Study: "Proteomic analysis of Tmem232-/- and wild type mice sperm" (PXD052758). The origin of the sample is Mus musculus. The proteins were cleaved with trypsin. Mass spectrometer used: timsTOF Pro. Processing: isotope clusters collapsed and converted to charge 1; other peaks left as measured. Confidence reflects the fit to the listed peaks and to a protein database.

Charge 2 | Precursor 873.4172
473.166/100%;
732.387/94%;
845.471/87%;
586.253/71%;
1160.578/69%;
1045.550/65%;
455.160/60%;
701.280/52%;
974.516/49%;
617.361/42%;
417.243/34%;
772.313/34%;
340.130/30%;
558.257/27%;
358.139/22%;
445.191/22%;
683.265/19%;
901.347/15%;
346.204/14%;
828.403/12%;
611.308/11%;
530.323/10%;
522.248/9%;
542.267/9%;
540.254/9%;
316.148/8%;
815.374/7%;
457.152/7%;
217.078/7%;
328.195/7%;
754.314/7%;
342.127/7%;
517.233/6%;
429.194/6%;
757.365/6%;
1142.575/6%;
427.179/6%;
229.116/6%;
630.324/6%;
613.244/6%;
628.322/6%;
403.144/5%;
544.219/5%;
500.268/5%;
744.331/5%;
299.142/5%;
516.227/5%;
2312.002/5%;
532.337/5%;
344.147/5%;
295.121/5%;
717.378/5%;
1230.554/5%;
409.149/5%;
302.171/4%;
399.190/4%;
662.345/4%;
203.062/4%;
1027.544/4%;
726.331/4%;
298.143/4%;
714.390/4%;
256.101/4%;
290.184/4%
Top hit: C[+39.9949]LTDLDAEIDSLAQAK (70%)
Observed mass: 1744.820 Da
Peaks accounted for: b4 = 473.166; y7 = 732.387; y8 = 845.471; b5 = 586.253; y11 = 1160.578; y10 = 1045.550; b4-H2O = 455.160; b6 = 701.280; y9 = 974.516; y6 = 617.361; y4 = 417.243; b7 = 772.313; b3-H2O = 340.130; a5 = 558.257; b3 = 358.139; internal-TDLD = 445.191; b6-H2O = 683.265; b8 = 901.347; y3 = 346.204; y5 = 530.323; internal-IDS = 316.148; y3-H2O = 328.195; b7-H2O = 754.314; internal-LDAE = 429.194; y11-H2O = 1142.575; internal-DL = 229.116; y12-H2O^2 = 628.322; internal-DLD = 344.147; y10-H2O = 1027.544